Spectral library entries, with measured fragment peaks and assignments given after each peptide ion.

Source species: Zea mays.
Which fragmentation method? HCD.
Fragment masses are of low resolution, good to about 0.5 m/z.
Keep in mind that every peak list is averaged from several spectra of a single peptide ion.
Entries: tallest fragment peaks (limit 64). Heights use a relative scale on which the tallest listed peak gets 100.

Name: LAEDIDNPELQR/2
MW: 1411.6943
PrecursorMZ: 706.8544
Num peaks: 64
129.3 17
136.0 12
147.2 9
157.1 42 a2
173.2 8
175.2 27 y1
185.1 45 b2
186.2 8
199.2 9
201.2 20
202.2 8
227.2 11
229.1 7
245.1 11
286.3 7
303.2 12 y2
312.2 6
314.3 11 b3
316.2 19
340.2 8
342.2 6
364.2 9
382.4 7
383.3 7
411.3 9 b4-H2O
416.3 21 y3
429.3 24 b4
430.3 7 b4 13C
435.2 9
455.3 7
506.4 7
514.3 9 a5
515.5 7
524.2 7 b5-H2O
545.4 10 y4
553.4 7
554.3 7
625.5 8
642.5 100 y5
643.4 20 y5 13C
649.5 17
691.5 12
700.5 8
704.6 9
739.4 8 y6-NH3
756.5 63 y6
757.5 18 y6 13C
833.4 12
847.5 7
854.4 8 y7-NH3
871.5 96 y7
872.6 35 y7 13C
882.5 6
917.5 9
918.5 7
984.6 29 y8
985.6 11 y8 13C
1047.7 8
1099.7 48 y9
1100.6 14 y9 13C
1210.7 7
1228.6 30 y10
1229.6 13 y10 13C
1299.7 11 y11
Estimated confidence: confident

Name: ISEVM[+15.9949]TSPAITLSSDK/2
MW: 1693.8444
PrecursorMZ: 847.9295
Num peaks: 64
147.1 4 y1
166.1 15
173.2 5 a2
183.1 20 b2-H2O
201.1 13 b2
217.1 12
231.1 5
247.1 8
249.1 9
262.2 6 y2
282.3 5
284.2 6
312.3 40 b3-H2O
313.2 5
316.2 13
330.2 27 b3
348.2 6
349.3 8 y3
358.1 9
365.3 5
383.3 7
401.4 11 a4
429.3 12 b4
436.3 25 y4
440.3 13
441.2 6
445.2 5
452.3 4
463.3 13
466.4 5 y9++
512.4 4
528.3 6
546.4 6
549.4 17 y5
550.4 5 y5 13C
583.5 5
599.3 4
615.5 5
625.1 7
633.5 4
650.4 41 y6
651.5 13 y6 13C
674.5 6
683.6 5 y13++
763.5 14 y7
764.5 5
834.6 6 y8
913.6 6 y9-H2O
931.6 100 y9
932.6 38
1018.6 48 y10
1019.6 16 y10 13C
1101.6 6 y11-H2O
1119.6 60 y11
1120.6 24 y11 13C
1202.7 26
1203.7 9
1248.6 7 y12-H2O
1254.7 7
1255.7 5
1266.7 38 y12
1267.7 19 y12 13C
1301.8 5
1365.8 8 y13
Estimated confidence: confident